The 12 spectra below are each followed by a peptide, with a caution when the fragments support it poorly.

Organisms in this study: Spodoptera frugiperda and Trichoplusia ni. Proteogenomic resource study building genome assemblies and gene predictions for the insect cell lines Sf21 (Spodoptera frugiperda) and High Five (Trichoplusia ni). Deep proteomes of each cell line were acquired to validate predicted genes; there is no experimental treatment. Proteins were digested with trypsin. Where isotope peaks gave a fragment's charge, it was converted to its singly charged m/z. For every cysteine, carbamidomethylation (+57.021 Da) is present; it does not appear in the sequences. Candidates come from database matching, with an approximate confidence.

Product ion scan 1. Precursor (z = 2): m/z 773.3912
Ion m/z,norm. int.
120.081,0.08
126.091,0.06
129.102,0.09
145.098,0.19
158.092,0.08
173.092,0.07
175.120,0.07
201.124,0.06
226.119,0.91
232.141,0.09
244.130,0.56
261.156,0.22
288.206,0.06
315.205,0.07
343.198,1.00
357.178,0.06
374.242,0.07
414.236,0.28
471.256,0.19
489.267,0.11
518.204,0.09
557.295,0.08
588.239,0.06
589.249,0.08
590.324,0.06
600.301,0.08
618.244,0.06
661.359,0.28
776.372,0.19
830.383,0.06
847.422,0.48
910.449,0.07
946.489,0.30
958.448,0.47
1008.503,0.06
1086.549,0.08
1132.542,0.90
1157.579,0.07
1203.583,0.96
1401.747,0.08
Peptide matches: {"(carb)-SLVAGEVADATDINK": 0.90}
Calculated monoisotopic mass: 1544.7682 Da | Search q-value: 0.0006
Marked peaks: 261.156 (y2) | 374.242 (y3) | 489.267 (y4) | 590.324 (y5) | 661.359 (y6) | 776.372 (y7) | 847.422 (y8) | 946.489 (y9) | 1132.542 (y11) | 1203.583 (y12) | 244.130 (b2) | 343.198 (b3) | 414.236 (b4) | 471.256 (b5) | 600.301 (b6) | 129.102 (y1-18) | 830.383 (y8-17) | 226.119 (b2-18) | 315.205 (a3) | 145.098 (int AT-28) | 173.092 (int AT) | 357.178 (int VAGE)

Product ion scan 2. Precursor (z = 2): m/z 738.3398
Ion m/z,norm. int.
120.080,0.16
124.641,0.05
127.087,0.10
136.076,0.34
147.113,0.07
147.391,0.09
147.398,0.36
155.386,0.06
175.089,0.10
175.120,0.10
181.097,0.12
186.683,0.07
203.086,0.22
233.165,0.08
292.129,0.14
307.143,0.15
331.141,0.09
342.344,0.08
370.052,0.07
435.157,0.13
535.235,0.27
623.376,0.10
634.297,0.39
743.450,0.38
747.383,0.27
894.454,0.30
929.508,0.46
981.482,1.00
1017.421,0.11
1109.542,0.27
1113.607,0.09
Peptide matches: {"AMYQSFIVEACR as its M+1 isotope": 0.90}
Calculated monoisotopic mass: 1473.6745 Da | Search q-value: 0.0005 | From protein: NADPH--cytochrome P450 reductase (LOC113507001, A0A7E5WXT0)
Marked peaks: 175.120 (y1) | 535.235 (y4) | 634.297 (y5) | 747.383 (y6) | 894.454 (y7) | 981.482 (y8) | 1109.542 (y9) | 203.086 (b2) | 175.089 (a2) | 292.129 (int YQ) | 120.080 (immonium F) | 136.076 (immonium Y)

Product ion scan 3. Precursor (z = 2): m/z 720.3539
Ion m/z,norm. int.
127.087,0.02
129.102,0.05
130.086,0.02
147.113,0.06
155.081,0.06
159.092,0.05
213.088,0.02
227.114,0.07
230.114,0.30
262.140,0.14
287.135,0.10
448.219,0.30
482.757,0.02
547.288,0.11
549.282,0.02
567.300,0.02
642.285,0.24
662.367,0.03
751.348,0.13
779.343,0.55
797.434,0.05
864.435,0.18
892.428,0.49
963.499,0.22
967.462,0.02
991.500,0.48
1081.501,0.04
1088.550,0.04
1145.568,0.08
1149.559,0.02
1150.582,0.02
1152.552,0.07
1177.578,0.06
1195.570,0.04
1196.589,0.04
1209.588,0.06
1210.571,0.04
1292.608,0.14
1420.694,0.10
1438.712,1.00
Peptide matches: {"SRPEGDHLVWDK as its M+1 isotope": 0.90}
Calculated monoisotopic mass: 1437.7001 Da | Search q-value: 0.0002 | From protein: SUMO-activating enzyme subunit (LOC113497701, A0A7E5VY37)
Marked peaks: 147.113 (y1) | 262.140 (y2) | 448.219 (y3) | 547.288 (y4) | 797.434 (y6) | 1195.570 (y10) | 642.285 (b6) | 779.343 (b7) | 892.428 (b8) | 991.500 (b9) | 1177.578 (b10) | 1292.608 (b11) | 129.102 (y1-18) | 130.086 (y1-17) | 1081.501 (y9-17) | 227.114 (b2-17) | 751.348 (a7) | 864.435 (a8) | 963.499 (a9) | 1438.712 (prec) | 159.092 (immonium W)

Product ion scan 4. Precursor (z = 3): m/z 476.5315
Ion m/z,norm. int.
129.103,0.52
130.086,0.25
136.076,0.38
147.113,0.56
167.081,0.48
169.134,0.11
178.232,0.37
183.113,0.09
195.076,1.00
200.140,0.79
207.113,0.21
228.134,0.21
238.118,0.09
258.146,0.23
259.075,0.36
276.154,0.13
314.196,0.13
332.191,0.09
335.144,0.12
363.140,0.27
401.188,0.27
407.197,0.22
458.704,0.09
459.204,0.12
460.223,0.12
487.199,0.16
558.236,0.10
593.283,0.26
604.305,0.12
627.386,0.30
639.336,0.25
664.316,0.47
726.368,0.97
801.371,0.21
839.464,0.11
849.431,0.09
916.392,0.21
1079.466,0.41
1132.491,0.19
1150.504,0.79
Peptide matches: {"EM(ox)AYDHAWMEK as its M+1 isotope": 0.99}
Calculated monoisotopic mass: 1425.5693 Da | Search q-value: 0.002
Marked peaks: 147.113 (y1) | 276.154 (y2) | 407.197 (y3) | 593.283 (y4) | 664.316 (y5) | 801.371 (y6) | 401.188 (y6^2+) | 916.392 (y7) | 458.704 (y7^2+) | 1079.466 (y8) | 1150.504 (y9) | 129.103 (y1-18) | 130.086 (y1-17) | 258.146 (y2-18) | 1132.491 (y9-18) | 259.075 (b2-18) | 487.199 (int AYDH) | 136.076 (immonium Y) | 459.204 (y7^2+ 13C)

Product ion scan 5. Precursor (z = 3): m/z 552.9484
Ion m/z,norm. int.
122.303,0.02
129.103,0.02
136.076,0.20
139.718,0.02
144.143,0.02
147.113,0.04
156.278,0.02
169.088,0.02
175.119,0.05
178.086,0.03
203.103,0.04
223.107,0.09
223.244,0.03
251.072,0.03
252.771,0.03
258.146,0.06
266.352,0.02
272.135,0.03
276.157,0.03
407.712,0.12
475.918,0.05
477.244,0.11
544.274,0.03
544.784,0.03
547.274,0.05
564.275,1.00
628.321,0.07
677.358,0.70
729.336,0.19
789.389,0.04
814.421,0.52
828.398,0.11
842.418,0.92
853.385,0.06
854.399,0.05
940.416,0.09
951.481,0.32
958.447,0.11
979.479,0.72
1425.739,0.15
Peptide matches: {"TENRPMIHISTSNR as its M+1 isotope": 0.99}
Calculated monoisotopic mass: 1654.8209 Da | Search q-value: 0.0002 | From protein: SID1 transmembrane family member 1-like isoform X1 (LOC113502501, A0A7E5WGR4)
Marked peaks: 175.119 (y1) | 477.244 (y4) | 564.275 (y5) | 677.358 (y6) | 814.421 (y7) | 407.712 (y7^2+) | 1425.739 (y12) | 475.918 (y12^3+) | 729.336 (b6) | 842.418 (b7) | 979.479 (b8) | 272.135 (y2-17) | 203.103 (a2) | 951.481 (a8)

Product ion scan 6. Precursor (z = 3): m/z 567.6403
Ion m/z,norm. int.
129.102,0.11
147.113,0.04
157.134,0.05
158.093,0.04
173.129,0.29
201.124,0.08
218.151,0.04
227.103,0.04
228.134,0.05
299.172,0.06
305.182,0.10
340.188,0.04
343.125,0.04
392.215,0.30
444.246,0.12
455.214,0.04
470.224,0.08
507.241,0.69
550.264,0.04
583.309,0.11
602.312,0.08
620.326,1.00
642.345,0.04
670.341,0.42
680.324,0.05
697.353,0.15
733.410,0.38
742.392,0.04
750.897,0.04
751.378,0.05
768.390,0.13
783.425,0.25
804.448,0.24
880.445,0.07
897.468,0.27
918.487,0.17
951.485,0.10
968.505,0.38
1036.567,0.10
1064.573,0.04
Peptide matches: {"SIKDPELNALLN(deam)SSAK": 0.99}
Calculated monoisotopic mass: 1699.8992 Da | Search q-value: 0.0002
Marked peaks: 147.113 (y1) | 218.151 (y2) | 305.182 (y3) | 392.215 (y4) | 507.241 (y5) | 620.326 (y6) | 733.410 (y7) | 804.448 (y8) | 918.487 (y9) | 750.897 (y14^2+) | 201.124 (b2) | 444.246 (b4) | 670.341 (b6) | 783.425 (b7) | 897.468 (b8) | 968.505 (b9) | 742.392 (b14^2+) | 129.102 (y1-18) | 602.312 (y6-18) | 880.445 (b8-17) | 951.485 (b9-17) | 1064.573 (b10-17) | 173.129 (a2) | 642.345 (a6) | 227.103 (int PE) | 228.134 (int LN) | 299.172 (int LNA) | 340.188 (int PEL) | 455.214 (int DPEL) | 470.224 (int KDPE)

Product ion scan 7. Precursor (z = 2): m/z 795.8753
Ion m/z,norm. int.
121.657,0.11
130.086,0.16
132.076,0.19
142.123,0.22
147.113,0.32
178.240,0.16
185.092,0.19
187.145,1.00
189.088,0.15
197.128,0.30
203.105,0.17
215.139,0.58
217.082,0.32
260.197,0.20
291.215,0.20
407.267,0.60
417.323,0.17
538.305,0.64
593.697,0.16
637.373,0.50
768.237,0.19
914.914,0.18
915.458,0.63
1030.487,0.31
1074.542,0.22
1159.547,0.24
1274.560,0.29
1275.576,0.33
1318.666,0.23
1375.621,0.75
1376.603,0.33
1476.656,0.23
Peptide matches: {"ITTDEDYDVMFLK as its M+1 isotope": 0.99}
Calculated monoisotopic mass: 1588.7331 Da | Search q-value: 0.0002 | From protein: Transcription factor Adf-1-like (LOC113495162, A0A7E5VMR4)
Marked peaks: 147.113 (y1) | 260.197 (y2) | 407.267 (y3) | 538.305 (y4) | 637.373 (y5) | 915.458 (y7) | 1030.487 (y8) | 1159.547 (y9) | 1274.560 (y10) | 1375.621 (y11) | 1476.656 (y12) | 215.139 (b2) | 130.086 (y1-17) | 197.128 (b2-18) | 187.145 (a2) | 189.088 (int TD-28) | 217.082 (int TD)

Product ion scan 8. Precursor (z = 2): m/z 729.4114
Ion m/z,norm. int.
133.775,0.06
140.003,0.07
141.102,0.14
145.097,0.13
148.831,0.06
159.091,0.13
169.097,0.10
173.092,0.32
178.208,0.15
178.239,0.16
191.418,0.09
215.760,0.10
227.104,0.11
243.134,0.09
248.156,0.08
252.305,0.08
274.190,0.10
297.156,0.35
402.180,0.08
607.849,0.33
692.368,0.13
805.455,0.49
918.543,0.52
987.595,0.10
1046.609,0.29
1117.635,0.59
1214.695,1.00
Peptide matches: {"TAAPAQLLW(kyn)DIVR": 0.85, "other": 0.15}
Calculated monoisotopic mass: 1456.8038 Da | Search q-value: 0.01 | From protein: tRNA (guanine(26)-N(2))-dimethyltransferase (LOC113493799, A0A7E5VH22)
Marked peaks: 274.190 (y2) | 692.368 (y5) | 805.455 (y6) | 918.543 (y7) | 1046.609 (y8) | 1117.635 (y9) | 1214.695 (y10) | 607.849 (y10^2+) | 173.092 (b2) | 145.097 (a2) | 141.102 (int AP-28) | 169.097 (int AP) | 297.156 (int PAQ) | 159.091 (immonium W)

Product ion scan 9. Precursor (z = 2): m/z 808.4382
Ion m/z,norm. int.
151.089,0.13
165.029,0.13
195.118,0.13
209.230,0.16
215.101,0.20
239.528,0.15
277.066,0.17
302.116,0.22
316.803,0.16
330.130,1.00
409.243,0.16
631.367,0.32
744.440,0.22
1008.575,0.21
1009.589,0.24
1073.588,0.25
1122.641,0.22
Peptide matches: {"DVDVLDNVLPM(ox)VLR as its M+2 isotope": 0.60, "other": 0.40}
Marked peaks: 631.367 (y5) | 744.440 (y6) | 215.101 (b2) | 330.130 (b3)

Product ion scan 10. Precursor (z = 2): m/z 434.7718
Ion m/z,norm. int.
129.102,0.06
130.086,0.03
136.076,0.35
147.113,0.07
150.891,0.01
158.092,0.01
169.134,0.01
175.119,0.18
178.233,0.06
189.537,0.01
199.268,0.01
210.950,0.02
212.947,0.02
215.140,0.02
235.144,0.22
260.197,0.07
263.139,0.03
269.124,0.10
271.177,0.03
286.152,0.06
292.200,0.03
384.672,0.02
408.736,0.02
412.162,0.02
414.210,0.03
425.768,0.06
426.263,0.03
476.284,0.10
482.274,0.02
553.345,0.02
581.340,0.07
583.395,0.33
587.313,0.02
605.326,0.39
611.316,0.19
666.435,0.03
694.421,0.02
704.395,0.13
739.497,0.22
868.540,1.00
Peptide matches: {"ERPVVLR": 0.98}
Calculated monoisotopic mass: 867.5290 Da | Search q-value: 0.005
Marked peaks: 175.119 (y1) | 583.395 (y5) | 292.200 (y5^2+) | 739.497 (y6) | 286.152 (b2) | 482.274 (b4) | 581.340 (b5) | 694.421 (b6) | 158.092 (y1-17) | 271.177 (y2-17) | 269.124 (b2-17) | 553.345 (a5) | 666.435 (a6) | 425.768 (prec-18^2+) | 426.263 (prec-17^2+) | 868.540 (prec)

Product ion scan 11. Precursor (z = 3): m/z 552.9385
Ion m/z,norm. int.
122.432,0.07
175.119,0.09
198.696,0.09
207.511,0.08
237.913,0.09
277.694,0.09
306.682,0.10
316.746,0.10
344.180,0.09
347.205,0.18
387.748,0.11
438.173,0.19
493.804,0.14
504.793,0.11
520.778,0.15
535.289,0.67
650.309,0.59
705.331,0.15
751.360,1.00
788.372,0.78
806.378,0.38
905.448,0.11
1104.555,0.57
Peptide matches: {"NADHPVATVTDSTATR as its M+1 isotope": 0.99}
Calculated monoisotopic mass: 1654.7911 Da | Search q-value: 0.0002 | From protein: Mitochondrial uncoupling protein 4 (LOC113492013, A0A7E5V9X2)
Marked peaks: 175.119 (y1) | 347.205 (y3) | 535.289 (y5) | 650.309 (y6) | 751.360 (y7) | 438.173 (b4) | 705.331 (b7) | 806.378 (b8) | 905.448 (b9) | 1104.555 (y11-17) | 788.372 (b8-18)

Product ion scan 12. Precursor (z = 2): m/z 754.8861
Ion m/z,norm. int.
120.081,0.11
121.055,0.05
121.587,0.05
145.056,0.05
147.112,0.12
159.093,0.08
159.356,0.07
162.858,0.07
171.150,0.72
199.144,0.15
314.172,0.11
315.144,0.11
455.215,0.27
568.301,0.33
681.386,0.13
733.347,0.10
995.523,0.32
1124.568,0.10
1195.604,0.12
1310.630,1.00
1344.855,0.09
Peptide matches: no reliable match